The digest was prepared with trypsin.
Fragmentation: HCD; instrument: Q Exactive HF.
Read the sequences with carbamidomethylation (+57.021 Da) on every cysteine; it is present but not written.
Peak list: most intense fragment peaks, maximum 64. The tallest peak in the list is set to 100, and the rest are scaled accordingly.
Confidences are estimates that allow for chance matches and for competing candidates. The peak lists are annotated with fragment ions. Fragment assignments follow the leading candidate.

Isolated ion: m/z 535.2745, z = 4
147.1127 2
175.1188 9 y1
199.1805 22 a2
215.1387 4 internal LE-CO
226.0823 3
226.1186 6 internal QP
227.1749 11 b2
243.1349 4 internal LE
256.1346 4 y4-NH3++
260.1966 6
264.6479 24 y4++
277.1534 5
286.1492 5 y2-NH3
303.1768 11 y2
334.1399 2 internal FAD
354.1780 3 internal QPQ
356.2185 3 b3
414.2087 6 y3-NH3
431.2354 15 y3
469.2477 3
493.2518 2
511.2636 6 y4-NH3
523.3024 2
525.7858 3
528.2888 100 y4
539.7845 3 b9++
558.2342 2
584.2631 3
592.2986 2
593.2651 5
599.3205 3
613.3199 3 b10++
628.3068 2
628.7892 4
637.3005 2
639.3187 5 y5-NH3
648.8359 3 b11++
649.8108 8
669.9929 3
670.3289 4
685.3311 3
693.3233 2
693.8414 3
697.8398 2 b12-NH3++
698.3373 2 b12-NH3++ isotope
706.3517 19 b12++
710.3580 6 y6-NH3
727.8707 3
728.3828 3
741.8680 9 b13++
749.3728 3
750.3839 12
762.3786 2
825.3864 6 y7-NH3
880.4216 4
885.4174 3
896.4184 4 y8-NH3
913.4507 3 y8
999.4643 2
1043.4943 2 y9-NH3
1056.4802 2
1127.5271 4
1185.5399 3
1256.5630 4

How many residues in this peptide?
It has 18 residues.

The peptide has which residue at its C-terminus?
The residue is arginine (R).

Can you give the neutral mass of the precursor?
It is 2137.069 Da, since (m/z − 1.00728) × 4 gives that value.

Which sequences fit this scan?
ILENQKQSHFADAQPQQR
Confidence in the match: almost certain

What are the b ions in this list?
b2, b3, b9, b10, b11, b12 and b13.

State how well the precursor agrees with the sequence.
The calculated m/z equals 535.2739; accordingly, the error equals +1.1 ppm.